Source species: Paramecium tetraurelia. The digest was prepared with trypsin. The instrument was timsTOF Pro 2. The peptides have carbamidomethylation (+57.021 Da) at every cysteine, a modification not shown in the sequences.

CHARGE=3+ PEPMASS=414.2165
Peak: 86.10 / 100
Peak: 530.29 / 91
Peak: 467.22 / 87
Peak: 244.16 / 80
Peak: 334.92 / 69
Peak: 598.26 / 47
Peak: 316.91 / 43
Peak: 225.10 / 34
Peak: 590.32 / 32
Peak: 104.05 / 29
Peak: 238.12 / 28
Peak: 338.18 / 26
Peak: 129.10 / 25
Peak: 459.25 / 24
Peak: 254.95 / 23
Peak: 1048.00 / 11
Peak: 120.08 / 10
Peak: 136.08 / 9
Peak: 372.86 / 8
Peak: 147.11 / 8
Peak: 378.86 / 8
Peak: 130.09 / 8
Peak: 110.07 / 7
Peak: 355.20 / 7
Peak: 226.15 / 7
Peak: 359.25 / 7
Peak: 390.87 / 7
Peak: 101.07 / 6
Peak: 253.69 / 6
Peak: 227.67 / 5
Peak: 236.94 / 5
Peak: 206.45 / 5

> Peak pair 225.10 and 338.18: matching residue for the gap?
The residue mass of leucine or isoleucine (L/I) is 113.08, which matches the gap of 113.08.

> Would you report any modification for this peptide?
No modifications to list.

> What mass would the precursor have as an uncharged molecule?
(m/z − 1.00728) × 3 = 1239.628 Da.

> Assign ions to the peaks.
86.10,Imm-L/I
101.07,Imm-Q
104.05,Imm-M
110.07,Imm-H
129.10,y1-H2O
130.09,y1-NH3
147.11,y1
225.10,b2
226.15,y2-H2O
244.16,y2
338.18,b3
355.20,y3-NH3
459.25,y4
467.22,b4
530.29,y5
598.26,b5

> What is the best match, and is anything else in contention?
SHIEMLASQPK
ID confidence: almost certain, 99%

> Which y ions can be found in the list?
y1, y2, y4 and y5.

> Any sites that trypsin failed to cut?
There are none.